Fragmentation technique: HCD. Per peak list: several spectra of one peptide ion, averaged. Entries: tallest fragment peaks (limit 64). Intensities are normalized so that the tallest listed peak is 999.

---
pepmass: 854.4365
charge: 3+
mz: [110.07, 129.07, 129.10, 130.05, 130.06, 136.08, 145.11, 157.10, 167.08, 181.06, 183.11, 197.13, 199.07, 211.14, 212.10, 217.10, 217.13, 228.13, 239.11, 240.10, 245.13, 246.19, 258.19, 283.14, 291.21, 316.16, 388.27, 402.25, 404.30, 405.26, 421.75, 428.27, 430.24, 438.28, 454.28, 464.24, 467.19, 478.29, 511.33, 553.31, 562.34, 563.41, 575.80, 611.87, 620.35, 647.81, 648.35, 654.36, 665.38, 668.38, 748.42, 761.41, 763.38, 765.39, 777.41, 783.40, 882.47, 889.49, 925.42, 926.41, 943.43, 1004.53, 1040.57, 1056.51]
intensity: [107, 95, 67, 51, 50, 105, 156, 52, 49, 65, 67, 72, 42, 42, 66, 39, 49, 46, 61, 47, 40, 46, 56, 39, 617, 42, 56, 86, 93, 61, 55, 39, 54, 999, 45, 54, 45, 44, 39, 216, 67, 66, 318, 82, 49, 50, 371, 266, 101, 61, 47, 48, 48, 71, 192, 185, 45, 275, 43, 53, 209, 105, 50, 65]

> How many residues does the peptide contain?
Residues: 18.

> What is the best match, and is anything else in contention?
(itraq4)-IFNEQINFVQQLC(cam)ETDFK(itraq4) [confident]

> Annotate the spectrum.
m/z 145.11: whole tag
m/z 228.13: internal IN
m/z 258.19: b1
m/z 291.21: y1
m/z 405.26: b2
m/z 438.28: y2
m/z 553.31: y3
m/z 620.35: a4
m/z 647.81: y9-H2O++
m/z 648.35: b4
m/z 654.36: y4
m/z 765.39: y5-H2O
m/z 783.40: y5
m/z 889.49: b6
m/z 925.42: y6-H2O
m/z 926.41: y6-NH3
m/z 943.43: y6
m/z 1056.51: y7

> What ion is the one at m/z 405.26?
m/z 405.26 is assigned as b2, that is, the first 2 residues (IF), charge 1+.

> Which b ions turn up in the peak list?
b1, b2, b4 and b6.